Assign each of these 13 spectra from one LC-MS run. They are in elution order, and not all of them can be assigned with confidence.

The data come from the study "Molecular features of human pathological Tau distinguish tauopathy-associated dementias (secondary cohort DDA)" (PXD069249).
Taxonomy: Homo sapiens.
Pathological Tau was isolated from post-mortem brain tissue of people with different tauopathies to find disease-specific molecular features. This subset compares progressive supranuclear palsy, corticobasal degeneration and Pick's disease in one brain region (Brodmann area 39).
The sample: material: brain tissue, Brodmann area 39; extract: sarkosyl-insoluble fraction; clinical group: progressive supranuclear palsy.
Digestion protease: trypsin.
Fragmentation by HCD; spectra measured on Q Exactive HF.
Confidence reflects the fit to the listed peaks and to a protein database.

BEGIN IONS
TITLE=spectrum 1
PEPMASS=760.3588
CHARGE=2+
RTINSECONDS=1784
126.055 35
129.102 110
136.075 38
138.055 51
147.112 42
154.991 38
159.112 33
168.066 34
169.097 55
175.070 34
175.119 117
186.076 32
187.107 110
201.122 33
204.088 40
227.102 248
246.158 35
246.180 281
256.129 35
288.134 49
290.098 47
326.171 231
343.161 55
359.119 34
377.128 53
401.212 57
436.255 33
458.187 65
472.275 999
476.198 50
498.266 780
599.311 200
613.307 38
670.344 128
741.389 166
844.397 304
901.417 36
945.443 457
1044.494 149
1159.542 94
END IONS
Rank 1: VSSSDVTC(pam)ATPPER
Certainty: 0.70
Peak labels: {"159.112": "a2", "169.097": "b2-H2O", "175.070": "SS internal", "175.119": "y1", "187.107": "b2", "201.122": "VT internal", "227.102": "PE internal", "256.129": "b3-H2O", "290.098": "SSD internal", "343.161": "b4-H2O", "377.128": "SSSD internal", "401.212": "y3", "458.187": "b5-H2O", "476.198": "b5", "498.266": "y4", "599.311": "y5", "670.344": "y6", "844.397": "y7", "945.443": "y8", "1159.542": "y10"}

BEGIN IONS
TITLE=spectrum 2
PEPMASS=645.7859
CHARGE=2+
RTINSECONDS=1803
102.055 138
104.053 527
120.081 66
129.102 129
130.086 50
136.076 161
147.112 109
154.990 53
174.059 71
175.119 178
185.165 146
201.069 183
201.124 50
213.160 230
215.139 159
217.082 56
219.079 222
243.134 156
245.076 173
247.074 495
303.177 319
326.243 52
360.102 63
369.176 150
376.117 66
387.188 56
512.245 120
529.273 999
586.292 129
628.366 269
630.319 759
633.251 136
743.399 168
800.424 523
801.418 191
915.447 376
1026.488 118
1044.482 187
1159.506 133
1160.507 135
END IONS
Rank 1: MN(deam)EDGLTPEQR
Certainty: 0.98
Modified residues: deamidation on N2
Calculated mass: 1289.5558 Da
Cleavages seen: 9 of 10
Protein match: Visinin-like protein 1 (VSNL1, P62760)
Organism: Homo sapiens
Order not fixed by the main ion series: P8-E9
Peak labels: {"102.055": "immonium E", "104.053": "immonium M", "175.119": "y1", "215.139": "LT internal", "217.082": "N(deam)E-CO internal", "219.079": "a2", "245.076": "N(deam)E internal", "247.074": "b2", "303.177": "y2", "360.102": "N(deam)ED internal", "376.117": "b3", "387.188": "DGLT internal", "512.245": "y4-NH3", "529.273": "y4", "630.319": "y5", "743.399": "y6", "800.424": "y7", "915.447": "y8", "1026.488": "y9-H2O", "1044.482": "y9", "1159.506": "y10", "1160.507": "y10 M+1"}

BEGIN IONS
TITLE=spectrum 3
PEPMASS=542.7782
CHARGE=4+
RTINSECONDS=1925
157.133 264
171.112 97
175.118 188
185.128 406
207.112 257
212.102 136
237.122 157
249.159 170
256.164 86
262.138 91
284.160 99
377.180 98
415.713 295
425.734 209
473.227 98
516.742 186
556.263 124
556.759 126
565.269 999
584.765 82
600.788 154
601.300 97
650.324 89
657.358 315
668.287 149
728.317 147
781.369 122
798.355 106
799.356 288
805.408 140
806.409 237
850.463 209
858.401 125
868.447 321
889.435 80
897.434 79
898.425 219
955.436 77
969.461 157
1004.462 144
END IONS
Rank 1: no reliable match

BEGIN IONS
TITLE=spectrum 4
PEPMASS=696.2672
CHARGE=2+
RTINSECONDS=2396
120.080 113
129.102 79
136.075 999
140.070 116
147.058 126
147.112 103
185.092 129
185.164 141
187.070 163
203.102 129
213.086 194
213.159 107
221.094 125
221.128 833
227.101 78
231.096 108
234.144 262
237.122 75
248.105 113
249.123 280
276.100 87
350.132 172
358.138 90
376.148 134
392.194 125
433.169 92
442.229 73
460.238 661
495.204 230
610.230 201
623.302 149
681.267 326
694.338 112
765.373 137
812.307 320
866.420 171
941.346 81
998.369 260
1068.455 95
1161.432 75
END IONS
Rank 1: ETYGEMADCC(pam)AK
Certainty: 0.75
Peak labels: {"129.102": "y1-H2O", "136.075": "immonium Y", "147.112": "y1", "187.070": "GE internal", "203.102": "a2", "213.086": "b2-H2O", "231.096": "b2", "350.132": "YGE internal", "376.148": "b3-H2O", "392.194": "y3", "433.169": "b4-H2O", "495.204": "y4", "610.230": "y5", "681.267": "y6", "812.307": "y7", "941.346": "y8", "998.369": "y9", "1161.432": "y10"}

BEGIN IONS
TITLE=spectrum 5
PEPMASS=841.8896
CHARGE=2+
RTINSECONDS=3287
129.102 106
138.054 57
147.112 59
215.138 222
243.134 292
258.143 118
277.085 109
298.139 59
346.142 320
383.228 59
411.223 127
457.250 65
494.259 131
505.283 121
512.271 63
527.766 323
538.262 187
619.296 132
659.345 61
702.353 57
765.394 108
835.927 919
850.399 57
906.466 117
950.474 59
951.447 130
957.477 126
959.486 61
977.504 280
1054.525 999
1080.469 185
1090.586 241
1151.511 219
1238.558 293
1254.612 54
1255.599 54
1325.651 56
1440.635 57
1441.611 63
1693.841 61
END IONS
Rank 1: IECVSAETTEDC(pam)IAK
Certainty: 0.70
Peak labels: {"129.102": "y1-H2O", "147.112": "y1", "215.138": "a2", "243.134": "b2", "258.143": "VSA internal", "346.142": "b3", "505.283": "y4", "850.399": "y7", "951.447": "y8", "1080.469": "y9", "1151.511": "y10", "1238.558": "y11", "1440.635": "y13"}

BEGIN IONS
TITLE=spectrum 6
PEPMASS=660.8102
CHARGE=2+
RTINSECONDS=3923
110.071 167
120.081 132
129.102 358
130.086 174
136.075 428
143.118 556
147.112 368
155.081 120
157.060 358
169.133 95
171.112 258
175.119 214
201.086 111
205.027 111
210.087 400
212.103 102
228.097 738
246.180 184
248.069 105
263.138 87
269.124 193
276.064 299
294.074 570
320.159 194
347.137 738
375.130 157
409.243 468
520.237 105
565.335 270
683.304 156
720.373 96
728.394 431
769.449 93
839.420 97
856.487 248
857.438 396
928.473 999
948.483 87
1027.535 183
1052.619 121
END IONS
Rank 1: SC(diox)AVAEYGVYVK
Certainty: 0.85
Modified residues: dioxidation on C2
Calculated mass: 1319.6068 Da
Cleavages seen: 8 of 11
Order not fixed by the main ion series: S1-A3, G8-V9
Peak labels: {"129.102": "y1-H2O", "130.086": "y1-NH3", "136.075": "immonium Y", "143.118": "AV-CO internal", "147.112": "y1", "171.112": "AV internal", "201.086": "AE internal", "205.027": "b2-H2O", "246.180": "y2", "263.138": "VY internal", "276.064": "b3-H2O", "294.074": "b3", "320.159": "YGV internal", "375.130": "b4-H2O", "409.243": "y3", "565.335": "y5", "728.394": "y6", "839.420": "y7-H2O", "857.438": "y7", "928.473": "y8", "1027.535": "y9"}

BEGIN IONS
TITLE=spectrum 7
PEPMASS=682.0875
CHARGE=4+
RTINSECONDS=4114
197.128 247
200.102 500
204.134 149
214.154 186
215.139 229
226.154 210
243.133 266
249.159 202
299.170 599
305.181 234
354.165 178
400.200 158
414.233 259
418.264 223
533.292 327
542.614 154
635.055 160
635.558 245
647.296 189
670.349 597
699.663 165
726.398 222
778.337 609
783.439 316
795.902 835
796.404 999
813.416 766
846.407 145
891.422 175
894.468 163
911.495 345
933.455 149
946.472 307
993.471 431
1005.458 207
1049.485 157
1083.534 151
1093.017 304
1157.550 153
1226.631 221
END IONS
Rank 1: VAQLEAQCQEPC(pam)KDTVQIHDITGK
Certainty: 0.70
Peak labels: {"197.128": "IT-H2O internal", "200.102": "AQ internal", "204.134": "y2", "215.139": "IT internal", "243.133": "LE internal", "299.170": "b3", "305.181": "y3", "400.200": "PC(pam)K internal", "418.264": "y4", "533.292": "y5", "542.614": "y14(3+)", "670.349": "y6", "783.439": "y7", "813.416": "y14(2+)", "894.468": "y8-NH3", "911.495": "y8", "933.455": "y16-NH3(2+)", "993.471": "y17(2+)", "1093.017": "y19(2+)", "1157.550": "y20(2+)", "1226.631": "y11"}

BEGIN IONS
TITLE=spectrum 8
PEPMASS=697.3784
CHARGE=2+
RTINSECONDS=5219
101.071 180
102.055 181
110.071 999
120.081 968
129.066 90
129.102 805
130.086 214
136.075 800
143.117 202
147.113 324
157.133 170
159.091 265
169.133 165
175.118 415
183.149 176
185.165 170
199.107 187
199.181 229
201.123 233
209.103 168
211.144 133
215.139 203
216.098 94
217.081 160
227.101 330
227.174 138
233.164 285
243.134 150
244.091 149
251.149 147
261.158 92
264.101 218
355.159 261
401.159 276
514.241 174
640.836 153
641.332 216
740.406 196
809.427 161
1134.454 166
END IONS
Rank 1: IPEQSVLLLHACA
Certainty: 0.90
Modified residues: none
Calculated mass: 1392.7435 Da
Cleavages seen: 6 of 12
Protein match: Aspartate aminotransferase, mitochondrial (GOT2, P00505)
Organism: Homo sapiens
Cleavage: one end was not made by the enzyme
Order not fixed by the main ion series: E3-V6, A11-A13
Peak labels: {"101.071": "immonium Q", "102.055": "immonium E", "110.071": "immonium H", "183.149": "a2", "211.144": "b2", "264.101": "y3", "355.159": "PEQ internal", "401.159": "y4", "514.241": "y5", "640.836": "y12(2+)", "641.332": "y12(2+) M+1", "740.406": "y7"}

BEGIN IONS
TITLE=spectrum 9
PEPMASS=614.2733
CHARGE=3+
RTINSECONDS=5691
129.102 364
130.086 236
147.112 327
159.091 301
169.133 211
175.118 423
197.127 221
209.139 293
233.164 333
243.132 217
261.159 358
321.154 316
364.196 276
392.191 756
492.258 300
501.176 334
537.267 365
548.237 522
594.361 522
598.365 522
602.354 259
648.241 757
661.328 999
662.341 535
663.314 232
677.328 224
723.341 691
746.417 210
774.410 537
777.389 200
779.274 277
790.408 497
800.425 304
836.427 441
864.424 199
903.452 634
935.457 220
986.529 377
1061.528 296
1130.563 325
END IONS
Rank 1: HM(ox)SEFMECNLNELVK isolated at M+1
Certainty: 0.80
Peak labels: {"129.102": "y1-H2O", "130.086": "y1-NH3", "147.112": "y1", "501.176": "b4", "602.354": "y5", "648.241": "b5", "779.274": "b6", "1061.528": "y9"}

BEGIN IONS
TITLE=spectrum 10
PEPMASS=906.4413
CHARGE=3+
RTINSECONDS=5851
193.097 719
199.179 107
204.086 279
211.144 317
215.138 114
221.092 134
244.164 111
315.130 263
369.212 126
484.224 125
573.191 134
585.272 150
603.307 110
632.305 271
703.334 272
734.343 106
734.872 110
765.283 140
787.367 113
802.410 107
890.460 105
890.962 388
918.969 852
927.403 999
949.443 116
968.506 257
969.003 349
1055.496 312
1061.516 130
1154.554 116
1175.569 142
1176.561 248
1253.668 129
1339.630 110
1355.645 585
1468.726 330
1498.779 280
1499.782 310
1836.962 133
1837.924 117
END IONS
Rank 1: GYENGNFVGPTIISNVKPNMTC(pam)YK
Certainty: 0.40
Peak labels: {"193.097": "a2", "215.138": "TI internal", "221.092": "b2", "369.212": "GPTI internal", "484.224": "y3", "585.272": "y4", "734.872": "y12(2+)", "765.283": "b7-NH3", "890.460": "y15(2+)", "918.969": "y16(2+)", "927.403": "y7", "968.506": "y17(2+)", "969.003": "y17(2+) M+1", "1055.496": "y8", "1154.554": "y9", "1175.569": "y21-H2O(2+)", "1355.645": "y11", "1468.726": "y12", "1836.962": "y16"}

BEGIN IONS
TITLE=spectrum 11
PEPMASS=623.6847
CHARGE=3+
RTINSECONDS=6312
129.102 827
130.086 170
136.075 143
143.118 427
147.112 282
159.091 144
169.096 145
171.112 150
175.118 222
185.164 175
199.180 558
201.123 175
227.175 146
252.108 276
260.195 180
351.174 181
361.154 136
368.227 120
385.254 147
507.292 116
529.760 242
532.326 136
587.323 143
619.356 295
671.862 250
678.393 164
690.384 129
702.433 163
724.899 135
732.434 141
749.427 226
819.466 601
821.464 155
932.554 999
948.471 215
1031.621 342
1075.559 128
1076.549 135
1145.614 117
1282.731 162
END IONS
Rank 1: IIKPC(diox)NHVLSLSFPIR
Certainty: 0.80
Peak labels: {"175.118": "y1", "199.180": "a2", "201.123": "LS internal", "227.175": "b2", "252.108": "NH internal", "351.174": "NHV internal", "361.154": "KPC(diox) internal", "368.227": "y3-NH3", "385.254": "y3", "532.326": "y4", "587.323": "b5", "619.356": "y5", "732.434": "y6", "819.466": "y7", "932.554": "y8", "1031.621": "y9", "1282.731": "y11"}

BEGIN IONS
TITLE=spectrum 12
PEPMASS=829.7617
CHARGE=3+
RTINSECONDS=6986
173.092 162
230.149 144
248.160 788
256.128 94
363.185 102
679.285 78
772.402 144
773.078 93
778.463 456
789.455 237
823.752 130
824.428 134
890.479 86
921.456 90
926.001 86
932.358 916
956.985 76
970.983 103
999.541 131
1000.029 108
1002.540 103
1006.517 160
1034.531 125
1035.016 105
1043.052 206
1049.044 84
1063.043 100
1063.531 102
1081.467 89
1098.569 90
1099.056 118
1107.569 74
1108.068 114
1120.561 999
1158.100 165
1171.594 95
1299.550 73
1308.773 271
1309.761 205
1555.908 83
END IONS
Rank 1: TATESFASDPILYRPVAVALDTK and a sodium ion in place of a proton (+21.982 Da), position not fixed by the fragments
Certainty: 0.90
Protein match: Pyruvate kinase PKM (PKM, P14618)
Organism: Homo sapiens
Peak labels: {"173.092": "b2", "230.149": "y2-H2O", "248.160": "y2", "256.128": "b3-H2O", "363.185": "y3", "772.402": "y21(3+)", "778.463": "y14(2+)", "823.752": "parent-H2O(3+)", "890.479": "y16(2+)", "921.456": "b17(2+)", "926.001": "y17(2+)", "932.358": "b9", "970.983": "b18(2+)", "999.541": "y18(2+)", "1006.517": "b19(2+)", "1034.531": "y19-NH3(2+)", "1043.052": "y19(2+)", "1063.043": "b20(2+)", "1098.569": "y20-H2O(2+)", "1099.056": "y20-NH3(2+)", "1107.569": "y20(2+)", "1108.068": "y20(2+) M+1", "1120.561": "b21(2+)", "1158.100": "y21(2+)", "1555.908": "y14"}

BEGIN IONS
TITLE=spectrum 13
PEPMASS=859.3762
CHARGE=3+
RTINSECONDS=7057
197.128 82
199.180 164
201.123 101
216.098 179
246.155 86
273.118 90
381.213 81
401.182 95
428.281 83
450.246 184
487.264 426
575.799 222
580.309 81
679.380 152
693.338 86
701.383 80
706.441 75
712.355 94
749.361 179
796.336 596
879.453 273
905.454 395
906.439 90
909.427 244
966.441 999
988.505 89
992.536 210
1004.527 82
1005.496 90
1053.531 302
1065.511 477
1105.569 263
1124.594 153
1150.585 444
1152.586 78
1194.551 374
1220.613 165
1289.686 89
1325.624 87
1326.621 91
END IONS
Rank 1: ESFEGQMTEDNIEVGICNEAGFR isolated at M+1
Certainty: 0.90
Modified residues: none
Calculated mass: 2574.1003 Da
Cleavages seen: 7 of 22
Protein match: Proteasome subunit alpha type-2 (PSMA2, P25787)
Organism: Homo sapiens
Order not fixed by the main ion series: E1-I12, N18-E19, A20-R23
Peak labels: {"450.246": "y4", "693.338": "y6", "796.336": "y7", "909.427": "y8", "966.441": "y9", "1065.511": "y10", "1194.551": "y11"}